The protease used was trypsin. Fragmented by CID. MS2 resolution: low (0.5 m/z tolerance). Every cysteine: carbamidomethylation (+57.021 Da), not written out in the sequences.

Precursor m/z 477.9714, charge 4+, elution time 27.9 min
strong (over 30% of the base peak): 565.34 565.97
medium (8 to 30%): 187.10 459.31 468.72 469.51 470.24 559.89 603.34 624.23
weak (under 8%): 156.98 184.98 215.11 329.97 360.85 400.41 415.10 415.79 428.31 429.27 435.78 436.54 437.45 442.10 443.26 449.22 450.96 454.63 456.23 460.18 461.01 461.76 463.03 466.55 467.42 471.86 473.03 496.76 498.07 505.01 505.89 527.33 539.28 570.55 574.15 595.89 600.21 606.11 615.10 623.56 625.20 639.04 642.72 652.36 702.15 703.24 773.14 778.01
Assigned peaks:
459.31 → y7^2+
527.33 → y13^3+
565.97 → y14^3+ +D
603.34 → y15^3+ +L
215.11 → b2 +TL
496.76 → b9^2+
565.34 → y9-18^2+
470.24 → b5-18
187.10 → a2
468.72 → y11-18^3+ or b12^3+
Top hit: TLDSAHHDDFHQPNFK
Assignment confidence: 99%
Other possibilities: n/a
Mass error: +0.7 ppm
Bond coverage: 4 of 15
Precursor neutral mass: 1907.856 Da
Order not shown by the fragments: S4-D9, F10-K16